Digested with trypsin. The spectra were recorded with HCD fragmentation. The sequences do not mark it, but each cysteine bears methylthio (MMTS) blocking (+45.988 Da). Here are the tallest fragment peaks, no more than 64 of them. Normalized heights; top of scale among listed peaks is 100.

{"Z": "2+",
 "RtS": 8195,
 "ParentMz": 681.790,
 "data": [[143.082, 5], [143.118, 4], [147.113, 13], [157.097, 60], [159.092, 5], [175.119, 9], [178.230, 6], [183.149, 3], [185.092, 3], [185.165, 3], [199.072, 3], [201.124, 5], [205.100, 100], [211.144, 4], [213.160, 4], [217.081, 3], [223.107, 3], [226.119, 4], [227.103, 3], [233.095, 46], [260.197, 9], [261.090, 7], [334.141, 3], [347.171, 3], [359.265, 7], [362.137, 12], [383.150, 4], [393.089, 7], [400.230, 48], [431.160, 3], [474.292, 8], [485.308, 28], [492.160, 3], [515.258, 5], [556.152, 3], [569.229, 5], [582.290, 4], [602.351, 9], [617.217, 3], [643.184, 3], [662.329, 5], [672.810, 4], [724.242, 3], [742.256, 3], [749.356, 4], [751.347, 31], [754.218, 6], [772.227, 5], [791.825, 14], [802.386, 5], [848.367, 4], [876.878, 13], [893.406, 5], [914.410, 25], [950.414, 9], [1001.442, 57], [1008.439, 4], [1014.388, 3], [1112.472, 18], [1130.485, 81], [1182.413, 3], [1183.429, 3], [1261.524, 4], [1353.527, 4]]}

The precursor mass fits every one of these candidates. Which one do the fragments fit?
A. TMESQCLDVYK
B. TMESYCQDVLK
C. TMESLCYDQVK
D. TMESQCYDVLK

B; TMESYCQDVLK.

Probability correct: 99%
Ions assigned: 147.113 is y1 | 260.197 is y2 | 359.265 is y3 | 474.292 is y4 | 602.351 is y5 | 751.347 is y6 | 914.410 is y7 | 1001.442 is y8 | 1130.485 is y9 | 1261.524 is y10 | 233.095 is b2 | 362.137 is b3 | 1112.472 is y9-H2O | 431.160 is b4-H2O | 205.100 is a2 | 334.141 is a3 | 185.165 is VL-CO internal | 199.072 is ES-H2O internal | 213.160 is VL internal | 217.081 is ES internal | 261.090 is ME internal | 393.089 is CQD internal | 492.160 is CQDV internal | 556.152 is YCQD internal